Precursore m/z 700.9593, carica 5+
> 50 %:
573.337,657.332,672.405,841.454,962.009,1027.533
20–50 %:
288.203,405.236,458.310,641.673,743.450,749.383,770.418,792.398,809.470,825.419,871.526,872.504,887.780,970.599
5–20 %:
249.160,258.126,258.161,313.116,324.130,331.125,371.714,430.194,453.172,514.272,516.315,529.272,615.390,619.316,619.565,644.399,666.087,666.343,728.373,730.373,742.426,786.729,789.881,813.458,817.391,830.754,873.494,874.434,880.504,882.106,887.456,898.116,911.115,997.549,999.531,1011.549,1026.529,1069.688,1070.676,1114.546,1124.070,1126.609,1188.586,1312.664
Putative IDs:
1. SIRGDQIAWVEGHEPGC[+57.0215]RSIGALMAHVDAVIR (0.99)
PTMs: carbamidomethylation on C17
Monoisotopic mass: 3499.7565 Da
Error: +1.0 ppm
Share of listed intensity explained: 69%
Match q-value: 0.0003
Organism: Homo sapiens
Identified fragments:
mz,ion
288.20,y(2) +IR
458.31,y(4) +AV
573.34,y(5) +D
672.41,y(6) +V
809.47,y(7) +H
405.24,y(7)^2
880.50,y(8) +A
1011.55,y(9) +M
962.01,y(18)^2
641.67,y(18)^3
1026.53,y(19)^2 +E
730.37,y(20)^3 +H
749.38,y(21)^3 +G
792.40,y(22)^3 +E
825.42,y(23)^3 +V
887.46,y(24)^3 +W
911.12,y(25)^3 +A
529.27,b(5)
657.33,b(6) +Q
770.42,b(7) +I
841.45,b(8) +A
1027.53,b(9) +W
514.27,b(9)^2
1126.61,b(10) +V
1312.66,b(12) +EG
789.88,b(14)^2 +HE
830.75,b(23)^3
874.43,b(24)^3 +M
898.12,b(25)^3 +A
619.32,b(11)-18^2
742.43,a(7)
813.46,a(8)
258.13,int(AW)
324.13,int(EGH)
453.17,int(EGHE)

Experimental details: The biological material was derived from Homo sapiens. The proteins had been digested by trypsin. The instrument in this experiment was Q Exactive; ions were fragmented by HCD.